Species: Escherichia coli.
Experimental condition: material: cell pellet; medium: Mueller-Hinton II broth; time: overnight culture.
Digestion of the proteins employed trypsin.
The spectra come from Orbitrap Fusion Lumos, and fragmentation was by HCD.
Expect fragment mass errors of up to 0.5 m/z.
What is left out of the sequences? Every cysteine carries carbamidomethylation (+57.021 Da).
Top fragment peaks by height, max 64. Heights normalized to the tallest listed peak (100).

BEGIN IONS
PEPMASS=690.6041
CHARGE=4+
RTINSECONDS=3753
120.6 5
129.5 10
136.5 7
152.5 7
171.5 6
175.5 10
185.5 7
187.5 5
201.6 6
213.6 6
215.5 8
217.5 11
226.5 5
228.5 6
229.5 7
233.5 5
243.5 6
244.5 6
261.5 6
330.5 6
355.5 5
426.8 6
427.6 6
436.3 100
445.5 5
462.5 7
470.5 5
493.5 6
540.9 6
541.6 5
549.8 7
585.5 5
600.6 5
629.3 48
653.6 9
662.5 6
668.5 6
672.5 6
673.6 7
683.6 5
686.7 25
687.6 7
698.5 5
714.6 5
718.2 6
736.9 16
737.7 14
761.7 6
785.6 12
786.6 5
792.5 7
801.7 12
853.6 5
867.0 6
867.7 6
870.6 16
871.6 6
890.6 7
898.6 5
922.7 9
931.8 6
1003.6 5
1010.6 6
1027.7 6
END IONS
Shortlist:
- TDLDKLVIEMETN[+0.9840]GTIDPEEAIRR, low, 50%
Measured neutral mass: 2758.387 Da
Ions assigned:
| m/z | ion |
|---|---|
| 175.5 | y_1 |
| 217.5 | b_2 |
| 330.5 | b_3 |
| 445.5 | b_4 |
| 736.9 | y_13++ |
| 785.6 | b_7 |
| 786.6 | b_7 iso1 |
| 801.7 | y_14++ |
| 870.6 | y_7 |
| 871.6 | y_7 iso1 |
| 898.6 | b_8 |
| 922.7 | y_16-H2O++ |
| 931.8 | y_16++ |
| 1027.7 | b_9 |